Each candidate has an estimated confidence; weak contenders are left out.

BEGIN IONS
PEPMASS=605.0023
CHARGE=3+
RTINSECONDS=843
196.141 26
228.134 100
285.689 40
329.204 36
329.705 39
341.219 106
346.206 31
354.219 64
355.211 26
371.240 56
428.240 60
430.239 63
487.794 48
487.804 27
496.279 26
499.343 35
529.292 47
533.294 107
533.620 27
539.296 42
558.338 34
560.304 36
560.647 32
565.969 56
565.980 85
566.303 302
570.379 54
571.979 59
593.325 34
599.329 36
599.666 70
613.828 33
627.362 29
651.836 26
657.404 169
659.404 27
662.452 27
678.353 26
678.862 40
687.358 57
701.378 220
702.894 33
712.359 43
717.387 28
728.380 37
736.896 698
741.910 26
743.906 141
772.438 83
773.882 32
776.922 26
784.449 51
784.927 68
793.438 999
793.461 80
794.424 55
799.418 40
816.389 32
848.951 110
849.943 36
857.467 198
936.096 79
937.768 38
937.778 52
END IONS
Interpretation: VQLAGTRESVDSAKPRV (0.99)
Mods: none
Formula: C76H133N25O26
Monoisotopic mass: 1811.9854 Da
Error: -0.2 ppm
Share of listed intensity explained: 62%
Bonds covered: 10 of 16
Protein match: Vasopressin-neurophysin 2-copeptin (Avp, P35455)
Location: 151-167
Species: Mus musculus
Order not fixed by the main ion series: G5-E8, S9-V10, P15-V17
Ions assigned:
* 793.438 = y15^2+
* 736.896 = y14^2+
* 701.378 = y13^2+
* 857.467 = y16^2+
* 657.404 = y6
* 848.951 = y16-NH3^2+
* 341.219 = b3
* 228.134 = b2
* 772.438 = y7
* 599.666 = precursor-NH3^3+ isotope
* 784.927 = y15-NH3^2+
* 354.219 = y3-NH3
* 428.240 = b8^2+
* 571.979 = y16^3+
* 371.240 = y3
* 570.379 = y5
* 529.292 = y15^3+
* 285.689 = y5^2+
* 728.380 = y14-NH3^2+
* 329.204 = y6^2+
* 599.329 = precursor-NH3^3+
* 499.343 = y4
* 613.828 = y11-NH3^2+

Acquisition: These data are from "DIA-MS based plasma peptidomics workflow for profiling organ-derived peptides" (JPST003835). Organism(s): Mus musculus. Prep note: protease digestion skipped. Instrument: timsTOF HT.